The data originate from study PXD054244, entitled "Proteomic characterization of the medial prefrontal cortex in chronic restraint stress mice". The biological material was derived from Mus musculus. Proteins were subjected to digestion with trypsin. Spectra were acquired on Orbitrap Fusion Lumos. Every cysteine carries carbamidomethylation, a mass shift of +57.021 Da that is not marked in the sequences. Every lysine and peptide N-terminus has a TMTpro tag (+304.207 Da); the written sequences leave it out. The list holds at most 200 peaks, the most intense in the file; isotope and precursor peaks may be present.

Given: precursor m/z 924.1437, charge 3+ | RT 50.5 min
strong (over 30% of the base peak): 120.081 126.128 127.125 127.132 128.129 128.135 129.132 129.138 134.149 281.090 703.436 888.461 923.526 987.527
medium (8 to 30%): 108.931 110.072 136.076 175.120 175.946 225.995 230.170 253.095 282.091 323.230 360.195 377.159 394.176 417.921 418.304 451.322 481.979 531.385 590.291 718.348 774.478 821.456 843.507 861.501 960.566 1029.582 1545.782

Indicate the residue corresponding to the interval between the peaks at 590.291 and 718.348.
Subtraction gives 128.057, which matches the residue mass of glutamine (Q) (128.059).

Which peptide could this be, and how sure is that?
LLGDASVSFTDNCVVGIQANTER - 99%

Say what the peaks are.
120.08: immonium F | 126.13: tag reporter | 127.13: tag reporter | 127.13: tag reporter | 128.13: tag reporter | 128.14: tag reporter | 129.13: tag reporter | 129.14: tag reporter | 134.15: tag reporter | 175.12: y1+ | 418.30: b1+ | 531.39: b2+ | 590.29: y5+ | 703.44: b4+ | 718.35: y6+ | 774.48: b5+ | 843.51: b6-H2O+ | 861.50: b6+ | 888.46: y8+ | 960.57: b7+ | 987.53: y9+ | 1029.58: b8-H2O+

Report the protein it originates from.
Fumarate hydratase, mitochondrial (Fh, P97807), residues 419 to 441 (shared; other genes: 1).

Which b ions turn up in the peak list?
b1, b2, b4, b5, b6 and b7.

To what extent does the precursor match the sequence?
Referenced to the computed m/z of 924.1382, the error is +5.9 ppm.

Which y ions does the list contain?
y1, y5, y6, y8 and y9.